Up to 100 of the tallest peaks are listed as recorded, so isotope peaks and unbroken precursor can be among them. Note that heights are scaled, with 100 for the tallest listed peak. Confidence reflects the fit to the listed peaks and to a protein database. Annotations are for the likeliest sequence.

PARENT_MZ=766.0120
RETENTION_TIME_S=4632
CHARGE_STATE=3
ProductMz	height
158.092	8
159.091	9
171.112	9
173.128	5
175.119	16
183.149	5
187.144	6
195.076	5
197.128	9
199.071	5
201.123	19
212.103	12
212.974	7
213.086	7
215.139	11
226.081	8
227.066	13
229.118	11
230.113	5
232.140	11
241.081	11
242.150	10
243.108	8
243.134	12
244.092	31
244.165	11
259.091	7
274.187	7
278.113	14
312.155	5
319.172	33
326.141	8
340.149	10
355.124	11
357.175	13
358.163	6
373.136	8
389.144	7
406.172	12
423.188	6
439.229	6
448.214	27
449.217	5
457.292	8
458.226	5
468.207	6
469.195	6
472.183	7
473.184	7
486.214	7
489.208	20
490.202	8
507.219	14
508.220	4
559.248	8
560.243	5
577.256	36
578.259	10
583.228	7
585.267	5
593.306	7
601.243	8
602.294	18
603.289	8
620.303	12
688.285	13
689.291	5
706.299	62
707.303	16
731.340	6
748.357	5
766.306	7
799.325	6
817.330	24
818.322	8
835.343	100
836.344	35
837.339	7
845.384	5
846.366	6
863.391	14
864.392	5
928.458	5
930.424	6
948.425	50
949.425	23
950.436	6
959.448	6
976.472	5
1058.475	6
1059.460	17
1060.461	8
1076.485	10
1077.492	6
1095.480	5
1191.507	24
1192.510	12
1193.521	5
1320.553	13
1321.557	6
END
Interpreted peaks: 175.119 -> y1 +R, 232.140 -> y2 +G, 319.172 -> y3 +S, 448.214 -> y4 +E, 577.256 -> y5 +E, 706.299 -> y6 +E, 835.343 -> y7 +E, 948.425 -> y8 +L, 1076.485 -> y9 +Q, 1191.507 -> y10 +D, 1320.553 -> y11 +E, 278.113 -> b2 +YN, 406.172 -> b3 +Q, 507.219 -> b4 +T, 620.303 -> b5 +I, 748.357 -> b6 +Q, 863.391 -> b7 +D, 976.472 -> b8 +L, 158.092 -> y1-NH3, 559.248 -> y5-H2O, 688.285 -> y6-H2O, 817.330 -> y7-H2O, 818.322 -> y7-NH3, 930.424 -> y8-H2O, 1058.475 -> y9-H2O, 1059.460 -> y9-NH3, 389.144 -> b3-NH3, 489.208 -> b4-H2O, 602.294 -> b5-H2O, 731.340 -> b6-NH3, 845.384 -> b7-H2O, 846.366 -> b7-NH3, 959.448 -> b8-NH3, 187.144 -> int(TI-CO), 197.128 -> int(TI-H2O), 201.123 -> int(DL-CO), 212.103 -> int(QT-H2O), 215.139 -> int(TI), 229.118 -> int(DL), 230.113 -> int(QT), 241.081 -> int(EE-H2O), 242.150 -> int(IQ), 243.108 -> int(NQ), 243.134 -> int(LE), 244.092 -> int(QD), 259.091 -> int(EE), 340.149 -> int(DLE-H2O), 355.124 -> int(EDQ-H2O), 357.175 -> int(IQD), 358.163 -> int(DLE), 373.136 -> int(EDQ), 458.226 -> int(TIQD), 473.184 -> int(DLED), 449.217 -> y4 isotope, 508.220 -> b4 isotope, 578.259 -> y5 isotope, 689.291 -> y6-H2O isotope, 707.303 -> y6 isotope, 836.344 -> y7 isotope, 864.392 -> b7 isotope, 949.425 -> y8 isotope, 950.436 -> y8 2nd isotope, 1060.461 -> y9-NH3 isotope, 1077.492 -> y9 isotope, 1192.510 -> y10 isotope, 1193.521 -> y10 2nd isotope, 1321.557 -> y11 isotope
Proposed peptide: YNQTIQDLEDQLEEEESGR 99%
Precursor error: +0.1 ppm; Share of listed intensity explained: 81%; Backbone bonds with an ion: 17 of 18; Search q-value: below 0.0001; Order not shown by the fragments: Y1-N2

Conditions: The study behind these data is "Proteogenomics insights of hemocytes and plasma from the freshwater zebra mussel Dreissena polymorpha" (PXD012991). The sample was prepared from Dreissena polymorpha. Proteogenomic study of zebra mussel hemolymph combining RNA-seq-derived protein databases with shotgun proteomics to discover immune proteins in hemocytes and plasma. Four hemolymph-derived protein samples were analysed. Digested with trypsin. The instrument was Q Exactive.